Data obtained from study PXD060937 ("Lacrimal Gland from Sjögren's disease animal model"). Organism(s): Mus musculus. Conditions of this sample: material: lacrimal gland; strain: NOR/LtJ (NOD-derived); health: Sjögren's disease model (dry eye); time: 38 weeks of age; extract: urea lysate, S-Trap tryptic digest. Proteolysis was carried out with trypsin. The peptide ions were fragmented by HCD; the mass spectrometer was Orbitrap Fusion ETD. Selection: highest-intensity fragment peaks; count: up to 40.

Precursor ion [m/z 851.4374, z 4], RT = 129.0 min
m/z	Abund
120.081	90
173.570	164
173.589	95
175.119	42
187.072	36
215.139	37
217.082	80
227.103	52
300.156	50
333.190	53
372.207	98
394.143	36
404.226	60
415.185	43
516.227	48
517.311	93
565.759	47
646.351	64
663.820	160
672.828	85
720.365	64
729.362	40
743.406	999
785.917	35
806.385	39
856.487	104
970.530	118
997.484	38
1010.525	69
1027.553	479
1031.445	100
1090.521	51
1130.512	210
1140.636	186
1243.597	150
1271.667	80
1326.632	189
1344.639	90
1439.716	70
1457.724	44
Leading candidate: SELNAYSHEVITILGEIDFMLGNLPELASAR
Reliability: 99%
Runners-up: n/a
Monoisotopic mass: 3401.7177 Da; Share of listed intensity explained: 92%; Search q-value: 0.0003; Neutral mass: 3401.720 Da; Order taken from the database: S1-E2, L3-E9, G15-F19, S29-A30
Fragment assignments: {"175.119": "y1", "333.190": "y3", "404.226": "y4", "517.311": "y5", "646.351": "y6", "743.406": "y7", "372.207": "y7 2+", "856.487": "y8", "970.530": "y9", "1027.553": "y10", "1140.636": "y11", "1271.667": "y12", "217.082": "b2", "1031.445": "b9", "516.227": "b9 2+", "1130.512": "b10", "565.759": "b10 2+", "1243.597": "b11", "1344.639": "b12", "672.828": "b12 2+", "1457.724": "b13", "729.362": "b13 2+", "785.917": "b14 2+", "1010.525": "y10-NH3", "1326.632": "b12-H2O", "663.820": "b12-H2O 2+", "1439.716": "b13-H2O", "720.365": "b13-H2O 2+", "187.072": "int(GE)", "215.139": "int(IT)", "227.103": "int(PE)", "300.156": "int(LGE)", "394.143": "int(DFM)", "415.185": "int(GEID)", "120.081": "immonium F"}